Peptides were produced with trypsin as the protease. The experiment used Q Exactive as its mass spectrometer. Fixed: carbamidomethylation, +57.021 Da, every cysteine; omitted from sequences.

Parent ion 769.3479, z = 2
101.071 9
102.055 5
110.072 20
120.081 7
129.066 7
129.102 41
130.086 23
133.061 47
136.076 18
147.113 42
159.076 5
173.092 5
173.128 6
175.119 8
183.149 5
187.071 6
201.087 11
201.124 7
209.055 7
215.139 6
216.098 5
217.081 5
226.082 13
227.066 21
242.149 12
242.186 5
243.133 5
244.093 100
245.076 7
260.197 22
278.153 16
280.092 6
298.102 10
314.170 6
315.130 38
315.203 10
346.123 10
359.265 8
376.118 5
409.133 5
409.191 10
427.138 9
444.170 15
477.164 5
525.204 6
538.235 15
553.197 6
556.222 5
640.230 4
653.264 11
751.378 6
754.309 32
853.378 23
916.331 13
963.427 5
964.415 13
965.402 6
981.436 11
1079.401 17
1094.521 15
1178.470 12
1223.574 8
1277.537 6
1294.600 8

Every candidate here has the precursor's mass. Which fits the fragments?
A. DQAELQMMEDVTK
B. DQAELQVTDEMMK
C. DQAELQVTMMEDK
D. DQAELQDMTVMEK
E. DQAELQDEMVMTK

Option B.

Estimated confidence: 99%
Fragment ions:
101.071 Imm-Q
102.055 Imm-E
129.102 y1-H2O
130.086 y1-NH3
147.113 y1
173.092 int. AE-CO
173.128 int. VT-CO
201.087 int. AE
201.124 int. VT
215.139 int. EL-CO
216.098 a2
217.081 int. TD
226.082 b2-H2O
227.066 b2-NH3
242.149 int. LQ
243.133 int. EL
244.093 b2
245.076 int. DE
278.153 y2
298.102 b3-NH3
314.170 int. AEL
315.130 b3
346.123 int. TDE
376.118 int. DEM
409.191 y3
444.170 b4
477.164 int. TDEM
538.235 y4
653.264 y5
754.309 y6
853.378 y7
963.427 y8-H2O
964.415 y8-NH3
981.436 y8
1094.521 y9
1223.574 y10
1294.600 y11